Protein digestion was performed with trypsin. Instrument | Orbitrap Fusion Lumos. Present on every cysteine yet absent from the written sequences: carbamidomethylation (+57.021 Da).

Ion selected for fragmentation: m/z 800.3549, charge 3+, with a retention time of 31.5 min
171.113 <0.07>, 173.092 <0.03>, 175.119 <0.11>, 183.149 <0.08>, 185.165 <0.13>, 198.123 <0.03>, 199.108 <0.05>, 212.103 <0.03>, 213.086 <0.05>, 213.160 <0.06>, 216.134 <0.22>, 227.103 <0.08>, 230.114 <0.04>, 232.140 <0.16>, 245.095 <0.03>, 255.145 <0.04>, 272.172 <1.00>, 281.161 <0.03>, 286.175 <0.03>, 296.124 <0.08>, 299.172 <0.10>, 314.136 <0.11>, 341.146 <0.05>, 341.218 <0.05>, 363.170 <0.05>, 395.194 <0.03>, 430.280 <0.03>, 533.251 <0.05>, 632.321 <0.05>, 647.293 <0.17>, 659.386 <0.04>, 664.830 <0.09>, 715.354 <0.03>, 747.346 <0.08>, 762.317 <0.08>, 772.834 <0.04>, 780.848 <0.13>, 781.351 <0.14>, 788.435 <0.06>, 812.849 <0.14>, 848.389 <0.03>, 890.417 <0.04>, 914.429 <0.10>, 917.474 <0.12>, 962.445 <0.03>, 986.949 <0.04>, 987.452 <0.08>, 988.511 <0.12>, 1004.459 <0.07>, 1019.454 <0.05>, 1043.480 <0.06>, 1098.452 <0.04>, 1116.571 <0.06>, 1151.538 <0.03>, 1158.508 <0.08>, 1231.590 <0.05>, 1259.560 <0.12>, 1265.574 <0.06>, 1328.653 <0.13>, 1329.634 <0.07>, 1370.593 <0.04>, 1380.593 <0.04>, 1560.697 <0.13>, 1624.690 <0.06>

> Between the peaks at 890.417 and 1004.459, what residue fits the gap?
The match is asparagine (N): gap 114.042, residue mass 114.043.

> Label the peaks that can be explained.
175.12 y1 +R, 232.14 y2 +G, 647.29 y5 +WND, 762.32 y6 +D, 890.42 y7 +K, 1004.46 y8 +N, 1151.54 y9 +F, 1265.57 y10 +N, 1380.59 y11 +D, 1624.69 y13 +PM[+15.9949], 812.85 y13^2+, 216.13 b2 +SK, 363.17 b3 +M[+15.9949], 1019.45 b9, 1560.70 y13-CH4SO, 780.85 y13-CH4SO^2+, 198.12 b2-H2O, 199.11 b2-NH3, 299.17 b3-CH4SO, 296.12 PES-H2O internal, 314.14 PES internal, 781.35 y13-CH4SO^2+ M+1

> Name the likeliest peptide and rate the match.
SKM[+15.9949]PESVPM[+15.9949]DNFNKDWNDGR, confident, 99%

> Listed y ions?
y1, y2, y5, y6, y7, y8, y9, y10, y11 and y13.